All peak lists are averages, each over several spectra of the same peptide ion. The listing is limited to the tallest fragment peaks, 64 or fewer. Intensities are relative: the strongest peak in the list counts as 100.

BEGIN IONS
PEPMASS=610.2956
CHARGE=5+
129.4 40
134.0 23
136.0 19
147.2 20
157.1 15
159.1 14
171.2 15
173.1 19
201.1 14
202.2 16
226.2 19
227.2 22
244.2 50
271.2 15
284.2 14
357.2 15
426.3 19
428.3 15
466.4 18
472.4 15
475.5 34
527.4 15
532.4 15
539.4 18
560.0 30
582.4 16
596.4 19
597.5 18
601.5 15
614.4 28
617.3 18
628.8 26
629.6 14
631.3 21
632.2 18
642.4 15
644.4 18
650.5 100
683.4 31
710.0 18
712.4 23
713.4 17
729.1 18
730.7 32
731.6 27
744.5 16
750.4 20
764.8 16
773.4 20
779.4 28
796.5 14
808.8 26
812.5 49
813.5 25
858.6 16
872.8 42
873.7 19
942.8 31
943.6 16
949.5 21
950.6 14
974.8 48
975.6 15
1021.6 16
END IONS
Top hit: DQLSLGVSGGSVGM(ox)GASHEAEIHGIDVSGHK
Estimated confidence: 99%
Also possible: n/a
Modifications: oxidation on M14
Molecular formula: C126H203N39O47S
Monoisotopic mass: 3046.4414 Da
Backbone bonds with an ion: 15 of 30
Order not shown by the fragments: D1-Q2, S4-G6, V7-S11, G13-M14, G15-A16, S17-I22, G24-I25
Fragment ions: 147.2 -> y1, 171.2 -> y3(2+), 226.2 -> b2-H2O, 244.2 -> b2, 284.2 -> y2, 357.2 -> b3, 426.3 -> b4-H2O, 428.3 -> y4, 475.5 -> y9(2+), 527.4 -> y5, 539.4 -> b5-H2O or y15(3+), 596.4 -> b6-H2O or y11(2+), 614.4 -> b6, 642.4 -> y6, 683.4 -> y20(3+), 808.8 -> y15(2+), 812.5 -> y8, 813.5 -> y8 isotope, 872.8 -> y17(2+), 949.5 -> y9, 950.6 -> y9 isotope, 974.8 -> y19(2+)

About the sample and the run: Taxonomy: Zea mays. Method used for fragmentation: HCD. The fragment scans are low resolution (about ±0.5 m/z).